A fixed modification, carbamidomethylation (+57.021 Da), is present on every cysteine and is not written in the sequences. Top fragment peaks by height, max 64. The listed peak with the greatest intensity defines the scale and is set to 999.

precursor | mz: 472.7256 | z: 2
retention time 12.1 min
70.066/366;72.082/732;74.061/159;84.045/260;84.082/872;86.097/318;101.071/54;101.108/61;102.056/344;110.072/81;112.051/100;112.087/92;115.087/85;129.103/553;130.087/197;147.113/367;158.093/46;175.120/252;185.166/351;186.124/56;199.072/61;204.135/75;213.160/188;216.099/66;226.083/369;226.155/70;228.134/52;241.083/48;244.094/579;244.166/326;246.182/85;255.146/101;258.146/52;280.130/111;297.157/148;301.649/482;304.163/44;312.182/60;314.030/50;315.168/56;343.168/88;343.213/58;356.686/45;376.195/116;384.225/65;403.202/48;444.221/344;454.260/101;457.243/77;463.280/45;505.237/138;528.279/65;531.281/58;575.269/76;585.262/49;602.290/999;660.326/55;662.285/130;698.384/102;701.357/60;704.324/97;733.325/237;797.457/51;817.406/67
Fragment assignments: 175.120 is y1 | 376.195 is y3 | 505.237 is y4 | 602.290 is y5 | 301.649 is y5++ | 701.357 is y6 | 244.094 is b2 | 158.093 is y1-NH3 | 585.262 is y5-NH3 | 226.083 is b2-H2O | 102.056 is a1 | 216.099 is a2 | 315.168 is a3 | 70.066 is Imm-P | 72.082 is Imm-V | 84.045 is Imm-E-H2O | 112.087 is Imm-R-NH3
Putative IDs:
1) ENVPENSR (secure, 99%)
Explained intensity: 43%
Organism: Homo sapiens

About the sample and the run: Origin (species): Homo sapiens. Experimental condition: time: 3 h; method: label-free. The peptides result from digestion with trypsin. Precursor fragmentation: HCD.